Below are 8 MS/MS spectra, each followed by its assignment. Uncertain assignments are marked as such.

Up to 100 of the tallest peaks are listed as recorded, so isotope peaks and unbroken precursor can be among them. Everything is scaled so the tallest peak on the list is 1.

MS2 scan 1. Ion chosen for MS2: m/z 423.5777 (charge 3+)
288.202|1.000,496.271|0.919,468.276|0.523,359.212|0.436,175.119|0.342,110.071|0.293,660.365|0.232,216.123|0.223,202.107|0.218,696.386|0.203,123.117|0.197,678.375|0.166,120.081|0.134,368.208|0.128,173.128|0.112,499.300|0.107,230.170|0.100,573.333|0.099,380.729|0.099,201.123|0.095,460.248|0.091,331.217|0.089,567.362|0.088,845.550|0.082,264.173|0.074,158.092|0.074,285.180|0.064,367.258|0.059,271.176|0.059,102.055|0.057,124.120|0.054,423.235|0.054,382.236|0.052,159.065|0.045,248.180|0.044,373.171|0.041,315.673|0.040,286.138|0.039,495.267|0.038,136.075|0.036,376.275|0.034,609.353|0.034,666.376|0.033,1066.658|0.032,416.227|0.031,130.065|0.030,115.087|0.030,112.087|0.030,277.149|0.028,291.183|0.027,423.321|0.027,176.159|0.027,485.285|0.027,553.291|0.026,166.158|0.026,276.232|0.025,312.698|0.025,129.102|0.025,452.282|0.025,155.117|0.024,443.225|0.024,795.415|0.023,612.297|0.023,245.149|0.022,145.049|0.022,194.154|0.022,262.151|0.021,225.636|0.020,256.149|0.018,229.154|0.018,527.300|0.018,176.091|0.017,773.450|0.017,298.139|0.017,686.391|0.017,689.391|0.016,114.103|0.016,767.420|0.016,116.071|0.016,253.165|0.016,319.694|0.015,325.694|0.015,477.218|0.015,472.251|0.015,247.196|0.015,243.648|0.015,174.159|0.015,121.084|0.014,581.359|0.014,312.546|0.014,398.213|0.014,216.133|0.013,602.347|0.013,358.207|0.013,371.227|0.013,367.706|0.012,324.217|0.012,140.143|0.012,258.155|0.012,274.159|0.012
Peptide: (tmt)-EHLSLGDIR - 0.95
Calculated monoisotopic mass: 1267.7087 Da
Matched peaks: [(288.20, "y2+"), (496.27, "b2+"), (468.28, "a2+"), (359.21, "b1+"), (175.12, "y1+"), (110.07, "H immonium"), (660.37, "y6+"), (696.39, "b4+"), (678.38, "b4-H2O+"), (173.13, "int(LS-CO)"), (230.17, "intact tag"), (573.33, "y5+"), (201.12, "int(LS)"), (460.25, "y4+"), (331.22, "a1+"), (158.09, "y1-NH3+"), (271.18, "y2-NH3+"), (102.06, "E immonium"), (373.17, "int(SLGD)"), (286.14, "int(LGD)"), (609.35, "b3+"), (112.09, "R-NH3 immonium"), (443.23, "y4-NH3+"), (773.45, "y7+"), (581.36, "a3+"), (371.23, "int(LSLG)")]

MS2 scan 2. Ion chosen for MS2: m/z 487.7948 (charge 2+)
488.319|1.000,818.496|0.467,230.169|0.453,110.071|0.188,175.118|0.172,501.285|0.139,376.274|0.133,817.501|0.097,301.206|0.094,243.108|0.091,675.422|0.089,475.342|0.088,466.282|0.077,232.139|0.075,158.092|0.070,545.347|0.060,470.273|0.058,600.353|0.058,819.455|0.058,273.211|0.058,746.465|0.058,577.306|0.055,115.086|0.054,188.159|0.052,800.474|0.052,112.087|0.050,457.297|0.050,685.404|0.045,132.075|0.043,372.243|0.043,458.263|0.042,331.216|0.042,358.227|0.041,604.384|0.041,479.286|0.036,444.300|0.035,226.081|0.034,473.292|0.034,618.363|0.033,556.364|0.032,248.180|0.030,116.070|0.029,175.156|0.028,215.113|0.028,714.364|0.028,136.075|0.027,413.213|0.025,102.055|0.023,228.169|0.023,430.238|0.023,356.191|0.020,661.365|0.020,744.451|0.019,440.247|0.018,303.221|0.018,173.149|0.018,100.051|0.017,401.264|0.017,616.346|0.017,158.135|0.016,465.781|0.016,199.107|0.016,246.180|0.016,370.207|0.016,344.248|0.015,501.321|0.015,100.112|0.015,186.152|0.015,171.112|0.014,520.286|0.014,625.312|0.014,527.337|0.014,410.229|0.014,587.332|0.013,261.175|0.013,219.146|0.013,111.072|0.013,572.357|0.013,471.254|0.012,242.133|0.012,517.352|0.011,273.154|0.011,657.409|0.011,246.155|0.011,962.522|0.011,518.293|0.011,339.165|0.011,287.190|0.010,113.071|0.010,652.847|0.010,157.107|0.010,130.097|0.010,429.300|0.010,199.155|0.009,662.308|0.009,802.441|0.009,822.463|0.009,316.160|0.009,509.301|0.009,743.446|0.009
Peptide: (tmt)-TLTPTGR - 0.35
Matched peaks: [(230.17, "intact tag"), (175.12, "y1+"), (232.14, "y2+"), (158.09, "y1-NH3+"), (545.35, "b3+"), (800.47, "b6+"), (112.09, "R-NH3 immonium"), (331.22, "b1+"), (444.30, "b2+"), (215.11, "y2-NH3+"), (413.21, "y4-NH3+"), (430.24, "y4+"), (303.22, "a1+"), (527.34, "b3-H2O+"), (517.35, "a3+"), (157.11, "y1-H2O+"), (316.16, "y3-NH3+"), (743.45, "b5+")]

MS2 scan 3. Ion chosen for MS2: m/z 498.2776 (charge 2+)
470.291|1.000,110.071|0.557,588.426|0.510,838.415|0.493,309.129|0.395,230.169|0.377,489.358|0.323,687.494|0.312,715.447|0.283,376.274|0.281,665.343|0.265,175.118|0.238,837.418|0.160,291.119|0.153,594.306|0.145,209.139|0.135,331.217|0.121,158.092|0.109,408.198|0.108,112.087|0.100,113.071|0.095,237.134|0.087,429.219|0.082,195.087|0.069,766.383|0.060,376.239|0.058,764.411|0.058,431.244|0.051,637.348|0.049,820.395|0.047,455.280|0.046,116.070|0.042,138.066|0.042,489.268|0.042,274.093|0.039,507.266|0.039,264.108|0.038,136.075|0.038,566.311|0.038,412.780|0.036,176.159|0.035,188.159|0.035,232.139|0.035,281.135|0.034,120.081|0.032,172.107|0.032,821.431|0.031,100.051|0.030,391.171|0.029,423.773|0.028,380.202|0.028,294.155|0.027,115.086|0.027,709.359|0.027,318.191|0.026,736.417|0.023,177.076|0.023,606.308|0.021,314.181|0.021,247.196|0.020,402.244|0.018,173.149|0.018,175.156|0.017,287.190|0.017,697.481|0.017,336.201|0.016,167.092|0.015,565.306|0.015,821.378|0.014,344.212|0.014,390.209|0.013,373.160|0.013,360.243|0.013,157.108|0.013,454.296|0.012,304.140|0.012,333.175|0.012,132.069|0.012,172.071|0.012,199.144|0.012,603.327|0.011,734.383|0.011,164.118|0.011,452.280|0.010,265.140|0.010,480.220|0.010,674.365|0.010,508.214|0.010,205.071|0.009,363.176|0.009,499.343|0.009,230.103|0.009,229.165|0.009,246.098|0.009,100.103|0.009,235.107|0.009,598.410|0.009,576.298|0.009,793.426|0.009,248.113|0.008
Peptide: (tmt)-GGSYAVGR - 0.85
Calculated monoisotopic mass: 994.5399 Da
Matched peaks: [(230.17, "intact tag"), (665.34, "b5+"), (175.12, "y1+"), (594.31, "b4+"), (158.09, "y1-NH3+"), (112.09, "R-NH3 immonium"), (764.41, "b6+"), (431.24, "b3+"), (637.35, "a5+"), (489.27, "precursor-H2O++"), (136.08, "Y immonium"), (566.31, "a4+"), (232.14, "y2+"), (821.43, "b7+"), (709.36, "y7+"), (736.42, "a6+"), (314.18, "y3-NH3+"), (402.24, "y4+"), (287.19, "b1+"), (565.31, "y5+"), (344.21, "b2+"), (157.11, "y1-H2O+"), (576.30, "b4-H2O+")]

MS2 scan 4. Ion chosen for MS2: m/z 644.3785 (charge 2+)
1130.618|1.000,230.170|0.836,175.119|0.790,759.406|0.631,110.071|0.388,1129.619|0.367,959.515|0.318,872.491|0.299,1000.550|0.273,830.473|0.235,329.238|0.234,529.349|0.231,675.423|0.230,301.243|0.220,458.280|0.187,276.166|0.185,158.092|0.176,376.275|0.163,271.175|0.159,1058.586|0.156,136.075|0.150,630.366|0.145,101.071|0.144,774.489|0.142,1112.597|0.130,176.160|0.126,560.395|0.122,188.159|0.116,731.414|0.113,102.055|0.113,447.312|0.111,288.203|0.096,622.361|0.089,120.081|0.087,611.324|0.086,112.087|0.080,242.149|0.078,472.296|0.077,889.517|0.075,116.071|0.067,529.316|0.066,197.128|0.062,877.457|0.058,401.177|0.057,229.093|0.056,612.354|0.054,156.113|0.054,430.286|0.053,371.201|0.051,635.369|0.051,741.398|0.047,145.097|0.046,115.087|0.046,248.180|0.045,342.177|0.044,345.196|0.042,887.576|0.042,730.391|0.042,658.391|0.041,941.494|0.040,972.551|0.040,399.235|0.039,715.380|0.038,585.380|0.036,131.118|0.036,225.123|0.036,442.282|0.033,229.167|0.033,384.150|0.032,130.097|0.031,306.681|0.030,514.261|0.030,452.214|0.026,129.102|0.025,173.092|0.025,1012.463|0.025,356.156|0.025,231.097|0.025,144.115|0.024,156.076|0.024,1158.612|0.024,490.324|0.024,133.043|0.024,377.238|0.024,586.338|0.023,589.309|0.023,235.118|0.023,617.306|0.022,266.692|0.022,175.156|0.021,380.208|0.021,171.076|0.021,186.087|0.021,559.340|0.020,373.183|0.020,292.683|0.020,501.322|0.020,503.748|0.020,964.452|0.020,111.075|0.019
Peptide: (tmt)-VEATELQLR - 0.95
Calculated monoisotopic mass: 1286.7397 Da
Matched peaks: [(230.17, "intact tag"), (175.12, "y1+"), (759.41, "b5+"), (959.52, "y8+"), (872.49, "b6+"), (1000.55, "b7+"), (830.47, "y7+"), (329.24, "b1+"), (529.35, "y4+"), (301.24, "a1+"), (458.28, "b2+"), (158.09, "y1-NH3+"), (271.18, "y2-NH3+"), (630.37, "b4+"), (101.07, "Q immonium"), (731.41, "a5+"), (102.06, "E immonium"), (288.20, "y2+"), (112.09, "R-NH3 immonium"), (529.32, "b3+"), (612.35, "b4-H2O+"), (430.29, "a2+"), (635.37, "precursor-H2O++"), (741.40, "b5-H2O+"), (658.39, "y5+"), (972.55, "a7+"), (399.24, "y3-NH3+"), (501.32, "a3+")]

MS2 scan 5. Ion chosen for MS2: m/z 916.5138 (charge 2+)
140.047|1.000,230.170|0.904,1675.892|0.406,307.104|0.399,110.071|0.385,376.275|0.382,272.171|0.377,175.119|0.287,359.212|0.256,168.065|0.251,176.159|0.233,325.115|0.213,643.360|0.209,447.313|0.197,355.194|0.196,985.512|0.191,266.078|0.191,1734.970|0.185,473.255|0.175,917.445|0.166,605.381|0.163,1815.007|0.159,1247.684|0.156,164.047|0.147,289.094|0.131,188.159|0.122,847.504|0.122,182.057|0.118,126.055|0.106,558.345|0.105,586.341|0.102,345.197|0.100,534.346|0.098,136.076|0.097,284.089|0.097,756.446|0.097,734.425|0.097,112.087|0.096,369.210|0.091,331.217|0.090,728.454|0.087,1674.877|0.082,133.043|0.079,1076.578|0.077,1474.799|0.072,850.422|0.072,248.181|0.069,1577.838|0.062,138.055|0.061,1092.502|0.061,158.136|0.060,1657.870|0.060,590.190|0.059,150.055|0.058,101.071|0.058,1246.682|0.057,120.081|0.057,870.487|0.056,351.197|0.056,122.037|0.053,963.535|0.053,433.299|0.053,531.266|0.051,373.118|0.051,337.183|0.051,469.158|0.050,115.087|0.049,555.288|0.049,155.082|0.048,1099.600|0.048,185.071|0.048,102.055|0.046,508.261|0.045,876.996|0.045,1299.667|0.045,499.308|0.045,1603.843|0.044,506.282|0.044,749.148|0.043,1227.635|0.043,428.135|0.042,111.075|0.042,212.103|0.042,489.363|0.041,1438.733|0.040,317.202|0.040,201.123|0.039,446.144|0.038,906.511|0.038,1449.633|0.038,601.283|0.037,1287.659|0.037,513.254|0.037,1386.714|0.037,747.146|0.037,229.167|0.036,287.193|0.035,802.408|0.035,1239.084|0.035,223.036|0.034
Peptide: (tmt)-ENLGINDIEASAK(tmt) - 0.99
Calculated monoisotopic mass: 1831.0093 Da
Matched peaks: [(230.17, "intact tag"), (376.28, "y1+"), (359.21, "b1+"), (643.36, "b4+"), (447.31, "y2+"), (985.51, "b7+"), (473.26, "b2+"), (605.38, "y4+"), (847.50, "y6+"), (558.35, "a3+"), (586.34, "b3+"), (534.35, "y3+"), (756.45, "b5+"), (734.43, "y5+"), (331.22, "a1+"), (728.45, "a5+"), (1076.58, "y8+"), (1246.68, "y10+"), (870.49, "b6+"), (102.06, "E immonium"), (1227.64, "b9+"), (1438.73, "b12-H2O+")]

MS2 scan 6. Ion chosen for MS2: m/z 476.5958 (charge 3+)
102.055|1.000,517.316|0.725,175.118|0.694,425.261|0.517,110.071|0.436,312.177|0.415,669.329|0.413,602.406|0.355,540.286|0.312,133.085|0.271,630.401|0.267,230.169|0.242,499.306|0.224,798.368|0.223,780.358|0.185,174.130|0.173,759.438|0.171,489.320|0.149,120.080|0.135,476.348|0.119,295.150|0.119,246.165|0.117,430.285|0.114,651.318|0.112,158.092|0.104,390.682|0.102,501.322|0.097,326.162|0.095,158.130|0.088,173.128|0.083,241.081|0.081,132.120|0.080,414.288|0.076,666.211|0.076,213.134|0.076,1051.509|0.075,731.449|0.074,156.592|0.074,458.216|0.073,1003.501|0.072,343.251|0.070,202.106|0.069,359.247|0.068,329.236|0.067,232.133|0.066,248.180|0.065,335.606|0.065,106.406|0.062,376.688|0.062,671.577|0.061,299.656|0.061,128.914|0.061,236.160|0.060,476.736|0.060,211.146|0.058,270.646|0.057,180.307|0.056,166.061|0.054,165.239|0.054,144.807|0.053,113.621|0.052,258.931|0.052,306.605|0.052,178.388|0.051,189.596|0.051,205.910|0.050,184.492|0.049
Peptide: unassigned

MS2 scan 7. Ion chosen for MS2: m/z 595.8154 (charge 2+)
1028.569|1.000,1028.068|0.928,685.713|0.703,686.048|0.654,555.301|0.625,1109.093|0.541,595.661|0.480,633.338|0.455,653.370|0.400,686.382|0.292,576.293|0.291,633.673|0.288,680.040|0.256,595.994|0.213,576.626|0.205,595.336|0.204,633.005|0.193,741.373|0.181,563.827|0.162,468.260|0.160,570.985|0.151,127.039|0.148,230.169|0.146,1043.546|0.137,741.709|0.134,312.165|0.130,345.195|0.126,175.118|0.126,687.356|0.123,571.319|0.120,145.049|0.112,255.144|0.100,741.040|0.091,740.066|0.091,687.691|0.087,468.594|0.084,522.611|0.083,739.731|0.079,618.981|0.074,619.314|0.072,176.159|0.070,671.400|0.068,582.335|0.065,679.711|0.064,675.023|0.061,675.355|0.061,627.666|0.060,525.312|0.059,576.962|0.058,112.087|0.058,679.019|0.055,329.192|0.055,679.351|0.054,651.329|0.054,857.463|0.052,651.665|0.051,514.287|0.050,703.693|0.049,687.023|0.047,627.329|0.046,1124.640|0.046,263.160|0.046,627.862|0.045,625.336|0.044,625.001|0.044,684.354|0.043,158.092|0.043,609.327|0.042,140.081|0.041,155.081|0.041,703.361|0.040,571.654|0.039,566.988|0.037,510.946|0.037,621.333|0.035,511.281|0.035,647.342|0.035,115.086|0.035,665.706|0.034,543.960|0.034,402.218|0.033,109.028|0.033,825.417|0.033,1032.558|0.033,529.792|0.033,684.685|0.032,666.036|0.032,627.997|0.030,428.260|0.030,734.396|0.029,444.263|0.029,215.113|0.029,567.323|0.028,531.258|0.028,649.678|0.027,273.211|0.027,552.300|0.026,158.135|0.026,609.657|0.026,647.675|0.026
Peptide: unidentified

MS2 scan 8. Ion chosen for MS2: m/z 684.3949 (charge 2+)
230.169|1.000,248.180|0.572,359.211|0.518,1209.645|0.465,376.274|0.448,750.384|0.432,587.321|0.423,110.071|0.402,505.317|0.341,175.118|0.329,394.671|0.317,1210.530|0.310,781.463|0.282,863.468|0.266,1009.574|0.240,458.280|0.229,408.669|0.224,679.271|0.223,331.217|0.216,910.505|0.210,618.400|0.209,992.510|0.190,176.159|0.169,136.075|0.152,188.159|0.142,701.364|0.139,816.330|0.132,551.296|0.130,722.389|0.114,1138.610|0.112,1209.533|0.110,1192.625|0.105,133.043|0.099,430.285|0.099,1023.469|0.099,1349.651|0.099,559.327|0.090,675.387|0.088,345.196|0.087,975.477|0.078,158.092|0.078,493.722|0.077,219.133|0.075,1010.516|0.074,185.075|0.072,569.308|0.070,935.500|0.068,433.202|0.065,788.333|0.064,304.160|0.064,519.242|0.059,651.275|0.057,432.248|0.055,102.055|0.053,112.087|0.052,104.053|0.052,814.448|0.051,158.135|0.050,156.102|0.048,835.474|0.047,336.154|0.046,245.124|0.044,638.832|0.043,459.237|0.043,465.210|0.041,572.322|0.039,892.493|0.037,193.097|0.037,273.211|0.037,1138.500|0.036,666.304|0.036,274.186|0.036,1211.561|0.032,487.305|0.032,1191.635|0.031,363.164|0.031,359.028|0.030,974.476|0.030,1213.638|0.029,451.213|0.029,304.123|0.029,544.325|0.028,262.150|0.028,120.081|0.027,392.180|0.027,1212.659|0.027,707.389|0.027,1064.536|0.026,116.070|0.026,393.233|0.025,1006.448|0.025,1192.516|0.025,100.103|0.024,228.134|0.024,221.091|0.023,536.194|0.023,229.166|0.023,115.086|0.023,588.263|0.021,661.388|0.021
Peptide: (tmt)-EVEYIEK(tmt) - 0.90
Calculated monoisotopic mass: 1366.7750 Da
Matched peaks: [(230.17, "intact tag"), (359.21, "b1+"), (376.27, "y1+"), (750.38, "b4+"), (587.32, "b3+"), (505.32, "y2+"), (781.46, "y4+"), (863.47, "b5+"), (1009.57, "y6+"), (458.28, "b2+"), (331.22, "a1+"), (910.51, "y5+"), (618.40, "y3+"), (992.51, "b6+"), (136.08, "Y immonium"), (722.39, "a4+"), (430.29, "a2+"), (559.33, "a3+"), (675.39, "precursor-H2O++"), (569.31, "b3-H2O+"), (102.06, "E immonium"), (835.47, "a5+"), (892.49, "y5-H2O+"), (487.31, "y2-H2O+"), (392.18, "int(VEY)")]

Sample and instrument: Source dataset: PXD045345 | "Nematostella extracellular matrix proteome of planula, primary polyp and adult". Organism of origin: Nematostella vectensis. The peptides result from digestion with trypsin. MS used: Q Exactive.